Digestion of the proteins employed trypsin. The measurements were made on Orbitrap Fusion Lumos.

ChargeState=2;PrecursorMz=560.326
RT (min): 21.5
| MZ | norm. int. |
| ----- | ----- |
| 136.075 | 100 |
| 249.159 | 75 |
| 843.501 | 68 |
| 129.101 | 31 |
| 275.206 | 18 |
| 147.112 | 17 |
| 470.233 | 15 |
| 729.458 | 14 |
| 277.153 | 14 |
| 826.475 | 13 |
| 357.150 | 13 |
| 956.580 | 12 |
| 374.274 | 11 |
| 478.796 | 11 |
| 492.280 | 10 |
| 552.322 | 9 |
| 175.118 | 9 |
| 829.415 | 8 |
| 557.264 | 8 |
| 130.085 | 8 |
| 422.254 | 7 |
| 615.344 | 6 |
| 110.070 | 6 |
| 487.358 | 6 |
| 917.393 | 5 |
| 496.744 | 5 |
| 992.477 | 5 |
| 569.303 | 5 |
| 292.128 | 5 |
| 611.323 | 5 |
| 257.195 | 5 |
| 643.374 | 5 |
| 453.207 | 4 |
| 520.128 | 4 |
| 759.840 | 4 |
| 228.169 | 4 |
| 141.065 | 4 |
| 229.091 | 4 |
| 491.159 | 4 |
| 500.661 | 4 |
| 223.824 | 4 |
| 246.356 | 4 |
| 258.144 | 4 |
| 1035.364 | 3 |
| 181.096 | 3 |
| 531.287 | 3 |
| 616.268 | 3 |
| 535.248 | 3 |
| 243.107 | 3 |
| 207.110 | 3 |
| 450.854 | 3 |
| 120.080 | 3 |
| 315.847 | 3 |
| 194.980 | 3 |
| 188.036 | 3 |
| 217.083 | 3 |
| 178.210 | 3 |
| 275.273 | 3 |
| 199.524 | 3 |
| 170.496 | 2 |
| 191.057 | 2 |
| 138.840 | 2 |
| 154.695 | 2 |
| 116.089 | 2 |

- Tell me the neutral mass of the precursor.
  1118.637 Da, obtained as 2 × (m/z − 1.00728).

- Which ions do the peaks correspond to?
  147.11	y1+ +K
275.21	y2+ +K
374.27	y3+ +V
487.36	y4+ +I
729.46	y6+ +NQ
843.50	y7+ +N
422.25	y7++
956.58	y8+ +L
478.80	y8++
277.15	b2+ +YL
129.10	y1-H2O+
130.09	y1-NH3+
257.20	y2-H2O+
826.48	y7-NH3+
616.27	b5-NH3+
249.16	a2+
228.17	int(VK)
229.09	int(NN)
243.11	int(NQ)
357.15	int(NNQ)
470.23	int(LNNQ)
136.08	immonium Y

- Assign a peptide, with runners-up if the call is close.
  YLNNQIVKK 99%

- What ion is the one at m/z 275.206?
  Peak at m/z 275.206, assigned y2+: the last 2 residues (KK), charge 1+.

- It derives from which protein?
  histidine kinase (Fjoh_3354, A5FEK4), residues 121 to 129.

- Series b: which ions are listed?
  b2.